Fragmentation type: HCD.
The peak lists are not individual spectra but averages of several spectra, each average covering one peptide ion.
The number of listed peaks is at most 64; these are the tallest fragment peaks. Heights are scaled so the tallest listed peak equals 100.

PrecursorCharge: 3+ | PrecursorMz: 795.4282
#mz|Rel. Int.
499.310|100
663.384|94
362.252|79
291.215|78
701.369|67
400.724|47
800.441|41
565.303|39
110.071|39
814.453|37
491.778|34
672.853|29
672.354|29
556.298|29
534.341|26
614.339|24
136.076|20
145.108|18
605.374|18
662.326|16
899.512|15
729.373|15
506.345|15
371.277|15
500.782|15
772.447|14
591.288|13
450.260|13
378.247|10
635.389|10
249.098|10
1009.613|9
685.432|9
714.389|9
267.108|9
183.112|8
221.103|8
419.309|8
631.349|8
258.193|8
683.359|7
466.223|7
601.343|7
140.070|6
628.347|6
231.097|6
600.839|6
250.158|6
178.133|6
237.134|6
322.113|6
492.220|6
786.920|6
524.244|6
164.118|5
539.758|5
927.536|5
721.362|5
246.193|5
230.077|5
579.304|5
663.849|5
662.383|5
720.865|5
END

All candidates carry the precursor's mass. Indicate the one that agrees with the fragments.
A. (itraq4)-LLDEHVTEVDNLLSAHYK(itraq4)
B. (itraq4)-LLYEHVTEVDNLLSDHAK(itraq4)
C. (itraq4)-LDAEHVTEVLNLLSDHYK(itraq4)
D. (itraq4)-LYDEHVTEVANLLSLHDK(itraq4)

Candidate B. b and y ions matched: 4 for A, 21 for B, 3 for C and 2 for D.

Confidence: firm, 99%
Peak identities:
imm(H) 110.071
imm(Y) 136.076
intact tag 145.108
internal-DN 230.077
internal-TE 231.097
internal-HV 237.134
internal-EH-H2O 249.098
y3++ 250.158
b1+ 258.193
internal-EH 267.108
y1+ 291.215
y2+ 362.252
b2+ 371.277
b5++ 400.724
b6++ 450.260
b7-H2O++ 491.778
y3+ 499.310
b7++ 500.782
a3+ 506.345
b3+ 534.341
b8-H2O++ 556.298
b8++ 565.303
y4+ 614.339
y10++ 628.347
a4+ 635.389
b4+ 663.384
b10++ 672.354
b10++ 13C 672.853
y5-H2O+ 683.359
y5+ 701.369
b11-NH3++ 720.865
b11-NH3++ 13C 721.362
b11++ 729.373
a5+ 772.447
b5+ 800.441
y6+ 814.453
b6+ 899.512
y7+ 927.536